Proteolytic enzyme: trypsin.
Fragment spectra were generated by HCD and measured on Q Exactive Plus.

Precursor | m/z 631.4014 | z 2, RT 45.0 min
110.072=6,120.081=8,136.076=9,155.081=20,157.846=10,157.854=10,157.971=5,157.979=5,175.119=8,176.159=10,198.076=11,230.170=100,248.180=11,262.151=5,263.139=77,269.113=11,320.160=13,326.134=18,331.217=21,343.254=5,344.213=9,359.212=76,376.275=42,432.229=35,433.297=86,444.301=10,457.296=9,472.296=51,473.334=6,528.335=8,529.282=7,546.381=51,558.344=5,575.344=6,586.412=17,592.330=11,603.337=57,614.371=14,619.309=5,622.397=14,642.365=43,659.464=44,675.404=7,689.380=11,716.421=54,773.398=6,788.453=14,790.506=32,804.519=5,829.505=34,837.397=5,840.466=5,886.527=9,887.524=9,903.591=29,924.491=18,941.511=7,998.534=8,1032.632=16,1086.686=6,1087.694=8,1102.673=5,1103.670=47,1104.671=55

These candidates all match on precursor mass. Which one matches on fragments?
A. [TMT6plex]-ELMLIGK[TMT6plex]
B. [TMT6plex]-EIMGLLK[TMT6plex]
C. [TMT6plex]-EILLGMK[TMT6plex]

Best fit: A
Matched b and y ions stand at 12 for A, 8 for B and 6 for C.

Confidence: almost certain
Fragment annotation: 230.170 is intact tag, 433.297 is y2, 359.212 is b1, 603.337 is b3, 716.421 is b4, 546.381 is y3, 472.296 is b2, 659.464 is y4, 376.275 is y1, 829.505 is b5, 790.506 is y5, 903.591 is y6, 331.217 is a1, 622.397 is prec-H2O 2+, 444.301 is a2, 887.524 is b6 isotope, 886.527 is b6, 575.344 is a3
Apparently also in the isolation window: [TMT6plex]-NLAFPLK[TMT6plex] (2+, m/z 630.91): 457.296 is b2, 528.335 is b3, 586.412 is y3, 675.404 is b4, 804.519 is y5